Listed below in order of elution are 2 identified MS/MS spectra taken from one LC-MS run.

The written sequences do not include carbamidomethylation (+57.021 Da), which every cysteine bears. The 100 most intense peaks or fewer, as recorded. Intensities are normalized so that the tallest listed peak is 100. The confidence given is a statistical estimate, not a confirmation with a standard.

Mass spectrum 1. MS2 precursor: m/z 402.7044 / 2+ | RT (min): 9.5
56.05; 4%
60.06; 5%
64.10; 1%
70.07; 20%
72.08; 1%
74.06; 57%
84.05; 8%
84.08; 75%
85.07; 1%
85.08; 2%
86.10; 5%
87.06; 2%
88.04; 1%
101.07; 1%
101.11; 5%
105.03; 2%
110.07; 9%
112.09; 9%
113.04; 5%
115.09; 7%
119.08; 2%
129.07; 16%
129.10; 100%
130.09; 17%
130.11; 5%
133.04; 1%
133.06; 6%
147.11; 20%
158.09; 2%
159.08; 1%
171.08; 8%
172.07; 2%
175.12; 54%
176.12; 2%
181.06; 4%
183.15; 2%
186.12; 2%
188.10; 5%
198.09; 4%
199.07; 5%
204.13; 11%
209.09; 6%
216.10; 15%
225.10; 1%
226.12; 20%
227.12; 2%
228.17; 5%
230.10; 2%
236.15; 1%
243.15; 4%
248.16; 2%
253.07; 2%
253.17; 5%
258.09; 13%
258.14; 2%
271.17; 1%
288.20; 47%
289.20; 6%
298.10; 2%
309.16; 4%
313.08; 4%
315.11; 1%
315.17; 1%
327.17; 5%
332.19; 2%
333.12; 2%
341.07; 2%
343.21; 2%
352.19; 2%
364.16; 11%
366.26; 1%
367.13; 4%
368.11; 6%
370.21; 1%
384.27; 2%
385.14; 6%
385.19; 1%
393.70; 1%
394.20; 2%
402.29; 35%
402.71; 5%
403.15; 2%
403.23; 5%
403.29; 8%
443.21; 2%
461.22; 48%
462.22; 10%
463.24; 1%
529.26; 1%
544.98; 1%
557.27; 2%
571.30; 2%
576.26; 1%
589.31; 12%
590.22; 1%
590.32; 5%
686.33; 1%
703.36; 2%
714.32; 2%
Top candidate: TNKPCGK
Conf.: near certain, 99%
Precursor mass error: -2.1 ppm
Fragment ions: 147.11 is y1 | 204.13 is y2 | 364.16 is y3 | 461.22 is y4 | 589.31 is y5 | 703.36 is y6 | 352.19 is y6++ | 216.10 is b2 | 129.10 is y1-H2O | 130.09 is y1-NH3 | 186.12 is y2-H2O | 443.21 is y4-H2O | 686.33 is y6-NH3 | 198.09 is b2-H2O | 199.07 is b2-NH3 | 327.17 is b3-NH3 | 74.06 is a1 | 188.10 is a2 | 393.70 is parent-H2O++ | 394.20 is parent-NH3++ | 402.71 is parent++ | 315.11 is int PCG | 70.07 is imm(P) | 84.08 is imm(K-NH3) | 87.06 is imm(N) | 101.11 is imm(K) | 133.04 is imm(C(cam)) | 85.08 is imm(K-NH3) isotope | 130.11 is y1-H2O isotope | 462.22 is y4 isotope | 590.32 is y5 isotope

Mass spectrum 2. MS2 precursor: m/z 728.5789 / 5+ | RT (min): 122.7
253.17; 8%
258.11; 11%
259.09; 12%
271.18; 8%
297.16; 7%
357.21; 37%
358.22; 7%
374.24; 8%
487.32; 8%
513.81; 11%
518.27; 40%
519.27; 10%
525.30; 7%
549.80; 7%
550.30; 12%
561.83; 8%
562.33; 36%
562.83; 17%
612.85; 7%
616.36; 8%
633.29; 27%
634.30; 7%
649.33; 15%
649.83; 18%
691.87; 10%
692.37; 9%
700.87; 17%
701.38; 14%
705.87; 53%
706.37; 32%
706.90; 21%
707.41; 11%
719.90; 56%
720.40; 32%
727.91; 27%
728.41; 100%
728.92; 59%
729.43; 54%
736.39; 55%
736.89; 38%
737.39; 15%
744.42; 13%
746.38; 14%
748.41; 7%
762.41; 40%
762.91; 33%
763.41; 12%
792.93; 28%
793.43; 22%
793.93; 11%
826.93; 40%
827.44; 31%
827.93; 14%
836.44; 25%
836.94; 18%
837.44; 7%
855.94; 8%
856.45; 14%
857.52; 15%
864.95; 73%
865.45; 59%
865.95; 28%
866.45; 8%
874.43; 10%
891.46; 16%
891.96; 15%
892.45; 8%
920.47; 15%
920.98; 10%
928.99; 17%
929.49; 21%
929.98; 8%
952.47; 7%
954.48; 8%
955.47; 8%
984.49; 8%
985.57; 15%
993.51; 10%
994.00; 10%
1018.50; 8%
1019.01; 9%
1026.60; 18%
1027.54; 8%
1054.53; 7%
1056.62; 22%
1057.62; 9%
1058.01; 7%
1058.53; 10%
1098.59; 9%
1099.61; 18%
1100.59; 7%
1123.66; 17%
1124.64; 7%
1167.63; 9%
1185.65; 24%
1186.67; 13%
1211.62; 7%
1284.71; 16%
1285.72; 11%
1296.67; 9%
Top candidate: KLDPAQSASRENLLEEQGSIALRQEQIDNQTR picked at isotope +1
Conf.: very likely, 90%
Fragment ions: 518.27 is y4 | 633.29 is y5 | 746.38 is y6 | 874.43 is y7 | 700.87 is y11++ | 736.39 is y12++ | 792.93 is y13++ | 836.44 is y14++ | 864.95 is y15++ | 928.99 is y16++ | 993.51 is y17++ | 357.21 is b3 | 525.30 is b5 | 649.33 is b12++ | 705.87 is b13++ | 762.41 is b14++ | 826.93 is b15++ | 891.46 is b16++ | 855.94 is y15-H2O++ | 856.45 is y15-NH3++ | 920.47 is y16-NH3++ | 1018.50 is b19-H2O++ | 258.11 is int EQ | 259.09 is int EE | 297.16 is int PAQ | 358.22 is b3 isotope | 519.27 is y4 isotope | 634.30 is y5 isotope | 649.83 is b12++ isotope | 701.38 is y11++ isotope | 706.37 is b13++ isotope | 736.89 is y12++ isotope | 737.39 is y12++ 2nd isotope | 762.91 is b14++ isotope | 763.41 is b14++ 2nd isotope | 793.43 is y13++ isotope | 793.93 is y13++ 2nd isotope | 827.44 is b15++ isotope | 827.93 is b15++ 2nd isotope | 836.94 is y14++ isotope | 865.45 is y15++ isotope | 865.95 is y15++ 2nd isotope | 866.45 is y15++ 3rd isotope | 891.96 is b16++ isotope | 892.45 is b16++ 2nd isotope | 920.98 is y16-NH3++ isotope | 929.49 is y16++ isotope | 994.00 is y17++ isotope

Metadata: The material is from Homo sapiens. The sample: material: cell line; strain: JHOS4. Peptides were produced with trypsin as the protease. Fragmented using HCD.